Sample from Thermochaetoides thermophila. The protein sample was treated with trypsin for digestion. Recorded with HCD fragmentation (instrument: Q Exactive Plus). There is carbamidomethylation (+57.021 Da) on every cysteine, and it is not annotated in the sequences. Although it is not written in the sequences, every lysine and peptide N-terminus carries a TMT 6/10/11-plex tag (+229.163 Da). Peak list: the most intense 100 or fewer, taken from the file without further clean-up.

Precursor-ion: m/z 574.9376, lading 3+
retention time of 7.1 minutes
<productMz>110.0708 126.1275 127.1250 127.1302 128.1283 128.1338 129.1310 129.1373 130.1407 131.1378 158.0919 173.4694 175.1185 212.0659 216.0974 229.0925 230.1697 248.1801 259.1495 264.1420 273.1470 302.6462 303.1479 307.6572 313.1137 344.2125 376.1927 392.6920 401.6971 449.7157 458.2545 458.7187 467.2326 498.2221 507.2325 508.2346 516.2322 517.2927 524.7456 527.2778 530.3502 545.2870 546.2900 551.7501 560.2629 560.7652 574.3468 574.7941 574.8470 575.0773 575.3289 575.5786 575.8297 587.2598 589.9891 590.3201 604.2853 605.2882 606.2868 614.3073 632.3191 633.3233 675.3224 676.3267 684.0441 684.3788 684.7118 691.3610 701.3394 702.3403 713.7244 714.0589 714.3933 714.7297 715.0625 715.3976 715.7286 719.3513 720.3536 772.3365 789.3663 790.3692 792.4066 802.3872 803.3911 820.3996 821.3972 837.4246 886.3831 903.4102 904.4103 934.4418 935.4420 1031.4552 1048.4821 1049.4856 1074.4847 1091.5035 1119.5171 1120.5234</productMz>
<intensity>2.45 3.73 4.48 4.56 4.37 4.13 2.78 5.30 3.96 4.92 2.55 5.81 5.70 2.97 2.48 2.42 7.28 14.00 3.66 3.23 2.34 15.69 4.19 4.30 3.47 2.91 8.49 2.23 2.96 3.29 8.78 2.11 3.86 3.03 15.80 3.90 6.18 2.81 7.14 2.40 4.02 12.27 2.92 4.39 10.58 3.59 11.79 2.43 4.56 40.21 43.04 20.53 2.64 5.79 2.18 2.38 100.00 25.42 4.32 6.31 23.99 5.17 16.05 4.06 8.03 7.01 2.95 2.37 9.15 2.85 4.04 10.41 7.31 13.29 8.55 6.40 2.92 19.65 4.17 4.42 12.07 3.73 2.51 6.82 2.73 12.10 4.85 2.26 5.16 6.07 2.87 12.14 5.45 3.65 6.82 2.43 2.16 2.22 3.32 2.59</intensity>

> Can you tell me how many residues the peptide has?
The peptide has 14 residues.

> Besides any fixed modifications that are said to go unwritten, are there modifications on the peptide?
Nope.

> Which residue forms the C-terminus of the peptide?
That is arginine (R).

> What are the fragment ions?
126.1275 (tag reporter) | 127.1250 (tag reporter) | 127.1302 (tag reporter) | 128.1283 (tag reporter) | 128.1338 (tag reporter) | 129.1310 (tag reporter) | 129.1373 (tag reporter) | 130.1407 (tag reporter) | 131.1378 (tag reporter) | 158.0919 (y1-NH3+) | 175.1185 (y1+) | 216.0974 (int TN) | 229.0925 (int NN) | 230.1697 (intact tag) | 302.6462 (y5++) | 303.1479 (y5++ iso1) | 344.2125 (b1+) | 376.1927 (y3+) | 458.2545 (b2+) | 507.2325 (y4+) | 508.2346 (y4+ iso1) | 517.2927 (a3+) | 527.2778 (b3-H2O+) | 545.2870 (b3+) | 546.2900 (b3+ iso1) | 587.2598 (y5-NH3+) | 604.2853 (y5+) | 605.2882 (y5+ iso1) | 606.2868 (y5+ iso2) | 614.3073 (b4-H2O+) | 632.3191 (b4+) | 633.3233 (b4+ iso1) | 675.3224 (y6+) | 676.3267 (y6+ iso1) | 691.3610 (a5+) | 701.3394 (b5-H2O+) | 702.3403 (b5-H2O+ iso1) | 719.3513 (b5+) | 720.3536 (b5+ iso1) | 772.3365 (y7-NH3+) | 789.3663 (y7+) | 790.3692 (y7+ iso1) | 792.4066 (a6+) | 802.3872 (b6-H2O+) | 803.3911 (b6-H2O+ iso1) | 820.3996 (b6+) | 821.3972 (b6+ iso1) | 886.3831 (y8-NH3+) | 903.4102 (y8+) | 904.4103 (y8+ iso1) | 934.4418 (b7+) | 935.4420 (b7+ iso1) | 1031.4552 (b8-NH3+) | 1048.4821 (b8+) | 1049.4856 (b8+ iso1) | 1119.5171 (b9+) | 1120.5234 (b9+ iso1)

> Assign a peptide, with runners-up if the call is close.
NNSSSTNNAPMSNR (0.99)

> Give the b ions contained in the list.
b1, b2, b3, b4, b5, b6, b7, b8 and b9.